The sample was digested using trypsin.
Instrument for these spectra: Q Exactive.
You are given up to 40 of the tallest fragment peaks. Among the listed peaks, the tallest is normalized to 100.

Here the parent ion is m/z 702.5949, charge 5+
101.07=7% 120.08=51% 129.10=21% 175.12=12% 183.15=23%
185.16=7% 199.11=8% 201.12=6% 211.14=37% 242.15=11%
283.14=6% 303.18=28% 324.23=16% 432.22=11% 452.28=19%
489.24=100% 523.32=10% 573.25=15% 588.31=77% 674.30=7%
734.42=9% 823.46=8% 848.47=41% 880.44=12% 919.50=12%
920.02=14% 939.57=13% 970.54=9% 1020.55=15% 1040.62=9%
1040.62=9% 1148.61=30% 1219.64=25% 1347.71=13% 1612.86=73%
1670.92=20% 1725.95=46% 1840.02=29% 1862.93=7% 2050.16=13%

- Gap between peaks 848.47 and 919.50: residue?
  The gap equals 71.03 and corresponds to alanine (A), which has a residue mass of 71.04.

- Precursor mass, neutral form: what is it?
  Subtract 1.00728 from the m/z and multiply the result by 5: 3507.938 Da.

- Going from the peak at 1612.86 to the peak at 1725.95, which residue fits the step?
  The spacing comes out at 113.09. That corresponds to leucine or isoleucine (L/I), residue mass 113.08.

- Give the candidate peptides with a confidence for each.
  MKKPELLVTPTSTADILPLIQAGATAFLVGEQR
Confidence: 0.98

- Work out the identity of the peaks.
  175.12 (y1 +R), 303.18 (y2 +Q), 432.22 (y3 +E), 489.24 (y4 +G), 588.31 (y5 +V), 848.47 (y7 +FL), 919.50 (y8 +A), 1020.55 (y9 +T), 1148.61 (y11 +GA), 1219.64 (y12 +A), 1347.71 (y13 +Q), 1670.92 (y16 +PLI), 939.57 (b8), 1040.62 (b9 +T), 1612.86 (b15), 1725.95 (b16 +I), 920.02 (b17²⁺ +L), 183.15 (LP-CO internal), 199.11 (TP internal), 201.12 (VT internal), 211.14 (LP internal), 242.15 (IQ internal), 324.23 (ILP internal), 523.32 (PLIQA internal), 573.25 (PTSTAD internal), 101.07 (immonium Q), 120.08 (immonium F)

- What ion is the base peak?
  m/z 489.24 is labelled y4, which refers to the last 4 residues (GEQR), charge 1+.

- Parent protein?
  tRNA hydroxylation protein P2 (trhP2, O32035), residues 1 to 33.

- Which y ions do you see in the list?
  y1, y2, y3, y4, y5, y7, y8, y9, y11, y12, y13 and y16.

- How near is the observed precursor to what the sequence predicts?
  Calc. m/z 702.5948, error +0.2 ppm.